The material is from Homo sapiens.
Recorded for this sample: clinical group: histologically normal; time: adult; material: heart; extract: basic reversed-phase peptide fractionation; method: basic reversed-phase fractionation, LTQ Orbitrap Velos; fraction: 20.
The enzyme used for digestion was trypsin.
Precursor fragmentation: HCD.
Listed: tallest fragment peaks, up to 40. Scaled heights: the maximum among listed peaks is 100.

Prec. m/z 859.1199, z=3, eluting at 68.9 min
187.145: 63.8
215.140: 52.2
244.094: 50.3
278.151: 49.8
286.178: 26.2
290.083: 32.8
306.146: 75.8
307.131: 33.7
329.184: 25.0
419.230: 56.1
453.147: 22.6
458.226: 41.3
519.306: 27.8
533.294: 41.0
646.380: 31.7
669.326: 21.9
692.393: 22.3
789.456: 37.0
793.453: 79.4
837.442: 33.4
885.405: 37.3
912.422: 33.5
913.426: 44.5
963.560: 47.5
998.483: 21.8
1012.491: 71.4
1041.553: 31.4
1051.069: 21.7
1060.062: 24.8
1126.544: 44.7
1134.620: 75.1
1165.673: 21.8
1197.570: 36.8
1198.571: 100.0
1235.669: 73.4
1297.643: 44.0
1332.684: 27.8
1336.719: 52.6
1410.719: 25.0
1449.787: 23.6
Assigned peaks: 533.294 -> y5+; 646.380 -> y6+; 793.453 -> y7+; 963.560 -> y9+; 1134.620 -> y11+; 1235.669 -> y12+; 1336.719 -> y13+; 1449.787 -> y14+; 215.140 -> b2+; 329.184 -> b3+; 458.226 -> b4+; 885.405 -> b8+; 998.483 -> b9+; 1126.544 -> b10+; 187.145 -> a2+; 244.094 -> int(NQ[Deamidated]); 669.326 -> int(PDSQLQ)
Candidate: TLNQ[Deamidated]PDSQLQLTTGNGLFLSEGLK
Match probability: 65%
Could also be: TLNQPDSQ[Deamidated]LQLTTGNGLFLSEGLK (prob. 30%)
The fragments leave the site open.
From protein: Alpha-1-antitrypsin (SERPINA1, P01009) | Residues: 126-149